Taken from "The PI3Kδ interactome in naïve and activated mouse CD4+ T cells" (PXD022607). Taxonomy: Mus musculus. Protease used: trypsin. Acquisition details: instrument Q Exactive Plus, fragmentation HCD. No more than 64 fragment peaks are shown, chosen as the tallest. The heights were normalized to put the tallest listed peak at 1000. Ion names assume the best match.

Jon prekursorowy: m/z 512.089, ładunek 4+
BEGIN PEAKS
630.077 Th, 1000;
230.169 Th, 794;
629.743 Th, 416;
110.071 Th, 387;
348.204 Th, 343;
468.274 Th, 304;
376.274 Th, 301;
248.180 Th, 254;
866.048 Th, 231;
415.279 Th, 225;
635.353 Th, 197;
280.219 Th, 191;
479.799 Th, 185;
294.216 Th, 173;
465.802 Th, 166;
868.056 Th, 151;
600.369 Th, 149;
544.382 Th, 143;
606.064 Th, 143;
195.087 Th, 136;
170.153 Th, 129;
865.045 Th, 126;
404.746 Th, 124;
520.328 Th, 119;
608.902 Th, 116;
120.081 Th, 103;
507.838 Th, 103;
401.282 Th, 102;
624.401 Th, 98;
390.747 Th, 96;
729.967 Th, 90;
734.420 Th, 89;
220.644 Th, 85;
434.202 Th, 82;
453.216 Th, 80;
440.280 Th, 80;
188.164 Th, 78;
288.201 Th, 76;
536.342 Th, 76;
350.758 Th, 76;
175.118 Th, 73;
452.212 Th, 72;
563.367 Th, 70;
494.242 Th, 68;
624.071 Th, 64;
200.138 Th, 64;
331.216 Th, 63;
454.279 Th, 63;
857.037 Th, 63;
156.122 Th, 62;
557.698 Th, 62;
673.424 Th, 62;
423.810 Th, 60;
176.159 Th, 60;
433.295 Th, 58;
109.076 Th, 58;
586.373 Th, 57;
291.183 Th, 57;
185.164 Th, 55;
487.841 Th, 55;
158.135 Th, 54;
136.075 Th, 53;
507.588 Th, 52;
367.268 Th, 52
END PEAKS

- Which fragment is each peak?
  230.169: whole tag; 294.216: b1(2+); 350.758: b2(2+); 367.268: y2(2+); 376.274: y1; 415.279: b3(2+); 423.810: y3(2+); 479.799: b4(2+); 487.841: y4(2+); 507.588: parent-H2O(4+); 507.838: parent-NH3(4+); 536.342: b5(2+); 544.382: y5(2+); 600.369: b6(2+); 608.902: y6(2+); 673.424: y7(2+); 729.967: y8(2+)

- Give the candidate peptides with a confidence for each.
  (tmt)-K(tmt)LEELQLK(tmt)K(tmt), firm, 99%

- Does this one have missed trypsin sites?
  Number missed: 2, directly after K1 and K8.